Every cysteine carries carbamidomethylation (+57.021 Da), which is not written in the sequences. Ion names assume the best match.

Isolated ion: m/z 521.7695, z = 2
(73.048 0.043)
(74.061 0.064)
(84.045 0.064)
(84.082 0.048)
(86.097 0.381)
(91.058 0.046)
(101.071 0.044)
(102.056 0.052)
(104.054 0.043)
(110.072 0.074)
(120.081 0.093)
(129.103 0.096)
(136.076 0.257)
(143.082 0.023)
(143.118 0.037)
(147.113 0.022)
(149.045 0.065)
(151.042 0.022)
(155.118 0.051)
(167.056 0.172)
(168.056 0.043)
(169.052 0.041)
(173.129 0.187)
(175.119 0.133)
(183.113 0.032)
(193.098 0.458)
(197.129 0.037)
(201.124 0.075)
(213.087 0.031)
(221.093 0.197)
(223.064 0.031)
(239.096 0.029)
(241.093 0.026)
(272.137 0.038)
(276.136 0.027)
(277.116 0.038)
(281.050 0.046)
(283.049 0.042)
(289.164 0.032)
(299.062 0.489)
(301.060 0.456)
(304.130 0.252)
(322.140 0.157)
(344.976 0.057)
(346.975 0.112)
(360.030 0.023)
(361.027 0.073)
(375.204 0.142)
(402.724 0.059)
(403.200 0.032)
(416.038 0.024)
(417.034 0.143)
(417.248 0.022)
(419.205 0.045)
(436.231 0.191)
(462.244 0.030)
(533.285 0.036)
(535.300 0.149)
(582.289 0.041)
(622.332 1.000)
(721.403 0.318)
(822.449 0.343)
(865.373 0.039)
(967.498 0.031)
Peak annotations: immonium T (74.06), immonium F (120.08), immonium Y (136.08), internal TV-28 (173.13), y1 (175.12), internal TV-18 (183.11), a2 (193.10), internal TV (201.12), b2 (221.09), y2-17 (272.14), y2 (289.16), b3-18 (304.13), b3 (322.14), y7-18^2 (402.72), b4-18 (403.20), y3-17 (419.21), y3 (436.23), y4 (535.30), y5 (622.33), y6 (721.40), y7 (822.45), y8-18 (967.50)
Putative peptide: GYTVSVFNR, probability 99%
Chemical formula: C47H71N13O14 | Monoisotopic mass: 1041.5243 Da | Intensity explained: 55% | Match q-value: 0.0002 | Order not fixed by the main ion series: G1-Y2

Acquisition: Material from Enterobacter cloacae was analysed. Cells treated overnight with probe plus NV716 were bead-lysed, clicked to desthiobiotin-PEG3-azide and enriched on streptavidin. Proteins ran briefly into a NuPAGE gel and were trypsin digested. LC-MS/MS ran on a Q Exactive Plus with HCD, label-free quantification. The proteins were cleaved with trypsin. Instrument = Q Exactive Plus. Charge deconvolution was applied to those fragments whose charge was readable.